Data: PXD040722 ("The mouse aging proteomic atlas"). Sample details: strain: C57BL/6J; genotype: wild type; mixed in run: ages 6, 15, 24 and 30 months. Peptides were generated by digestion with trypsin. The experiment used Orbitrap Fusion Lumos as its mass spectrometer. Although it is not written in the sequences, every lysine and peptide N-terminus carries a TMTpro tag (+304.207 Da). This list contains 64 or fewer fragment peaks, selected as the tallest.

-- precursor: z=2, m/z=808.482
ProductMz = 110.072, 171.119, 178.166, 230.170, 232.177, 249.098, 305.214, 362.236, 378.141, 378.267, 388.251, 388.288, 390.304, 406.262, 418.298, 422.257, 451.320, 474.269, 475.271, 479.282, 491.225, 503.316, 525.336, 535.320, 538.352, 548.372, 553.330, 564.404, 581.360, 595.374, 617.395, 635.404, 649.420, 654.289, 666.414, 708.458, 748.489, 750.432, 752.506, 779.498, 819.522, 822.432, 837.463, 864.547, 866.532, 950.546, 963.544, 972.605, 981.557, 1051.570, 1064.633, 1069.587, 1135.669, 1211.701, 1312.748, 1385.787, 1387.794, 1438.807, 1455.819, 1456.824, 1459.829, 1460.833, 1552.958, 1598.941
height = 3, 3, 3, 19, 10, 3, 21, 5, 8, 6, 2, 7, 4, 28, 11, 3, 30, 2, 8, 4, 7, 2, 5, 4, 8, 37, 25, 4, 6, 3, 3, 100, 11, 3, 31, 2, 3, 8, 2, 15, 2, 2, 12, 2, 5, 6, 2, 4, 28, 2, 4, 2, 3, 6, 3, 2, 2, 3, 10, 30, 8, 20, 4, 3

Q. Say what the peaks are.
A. y1 451.320 | y2 538.352 | y3 635.404 | y4 750.432 | y5 837.463 | y6 950.546 | b1 406.262 | b2 553.330 | b3 666.414 | b4 779.498 | b5 866.532 | b6 981.557 | y3-H2O 617.395 | b2-H2O 535.320 | b6-H2O 963.544 | a1 378.267 | a2 525.336 | tag ion 305.214

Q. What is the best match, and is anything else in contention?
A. TFILSDPSK - confident, 99%

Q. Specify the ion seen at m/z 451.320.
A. The identity of the m/z 451.320 peak is y1: the last residue (K), charge 1+.